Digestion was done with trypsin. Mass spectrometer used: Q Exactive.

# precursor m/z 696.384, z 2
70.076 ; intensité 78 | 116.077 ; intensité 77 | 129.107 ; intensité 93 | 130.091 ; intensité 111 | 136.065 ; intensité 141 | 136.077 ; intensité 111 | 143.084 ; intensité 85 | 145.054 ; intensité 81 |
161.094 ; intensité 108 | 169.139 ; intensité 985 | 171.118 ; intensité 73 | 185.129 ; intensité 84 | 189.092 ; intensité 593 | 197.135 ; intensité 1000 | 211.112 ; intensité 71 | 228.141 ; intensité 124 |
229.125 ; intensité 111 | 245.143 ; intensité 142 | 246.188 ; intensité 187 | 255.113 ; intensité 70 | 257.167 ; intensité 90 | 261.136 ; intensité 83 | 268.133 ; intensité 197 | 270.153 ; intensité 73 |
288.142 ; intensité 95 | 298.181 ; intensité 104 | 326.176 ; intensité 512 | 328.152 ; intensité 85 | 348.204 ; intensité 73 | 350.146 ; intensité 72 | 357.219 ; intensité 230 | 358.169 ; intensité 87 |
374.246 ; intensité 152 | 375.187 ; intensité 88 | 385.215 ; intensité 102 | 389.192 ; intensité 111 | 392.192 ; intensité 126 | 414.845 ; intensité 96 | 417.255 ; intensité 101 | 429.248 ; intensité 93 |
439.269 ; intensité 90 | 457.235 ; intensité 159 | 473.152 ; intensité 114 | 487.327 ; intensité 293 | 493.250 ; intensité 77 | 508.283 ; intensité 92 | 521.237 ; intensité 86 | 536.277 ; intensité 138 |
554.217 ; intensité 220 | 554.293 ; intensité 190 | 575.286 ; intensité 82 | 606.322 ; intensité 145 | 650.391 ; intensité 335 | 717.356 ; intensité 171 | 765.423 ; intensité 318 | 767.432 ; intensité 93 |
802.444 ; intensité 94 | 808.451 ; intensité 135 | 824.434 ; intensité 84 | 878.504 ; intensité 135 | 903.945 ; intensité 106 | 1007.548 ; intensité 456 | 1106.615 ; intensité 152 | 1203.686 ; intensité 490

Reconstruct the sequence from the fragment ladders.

The neutral mass of the precursor (m/z 696.384, 2+) is 1390.753 Da.

The y series is read from the C-terminus and starts from water plus a proton (19.018):
y2 246.188: +227.170 = a gap that fits K + V (order open)
y3 374.246: +128.058 = Q
y4 487.327: +113.081 = L/I
y5 650.391: +163.064 = Y
y6 765.423: +115.032 = D
y7 878.504: +113.081 = L/I
y8 1007.548: +129.044 = E
y9 1106.615: +99.067 = V
y10 1203.686: +97.071 = P
From the last y ion to the intact peptide (MH+): 188.07 = a gap that fits G + M, or S + T (order open)

Here is the b series, read from the N-terminus and starting from a proton (1.007):
b2 189.092: +188.085 = a gap that fits S + T (order open)
b4 385.215: +196.123 = a gap that fits P + V (order open)

Putting the steps together: [188.085 Da]PVELDYLQ[227.170 Da]. This is not a full sequence. Leu and Ile weigh the same, so both are written L.

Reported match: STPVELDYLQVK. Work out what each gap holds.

- ST: calculated 188.080, observed 188.085
- VK: calculated 227.163, observed 227.170
Total: 1390.734 Da calculated, 1390.753 Da from the precursor.

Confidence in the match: secure
Ion assignments: 189.092 [b_2], 326.176 [int PVE], 1203.686 [y_10], 1007.548 [y_8], 650.391 [y_5], 765.423 [y_6], 487.327 [y_4], 357.219 [y_3-NH3], 268.133 [b_3-H2O], 554.293 [int PVELD], 246.188 [y_2], 717.356 [int PVELDY], 457.235 [int VELD], 374.246 [y_3], 1106.615 [y_9], 878.504 [y_7], 392.192 [int LDY], 130.091 [y_1-NH3], 136.077 [imm. Y], 161.094 [a_2], 298.181 [int TPV], 385.215 [b_4], 129.107 [y_1-H2O], 358.169 [int ELD], 521.237 [int ELDY]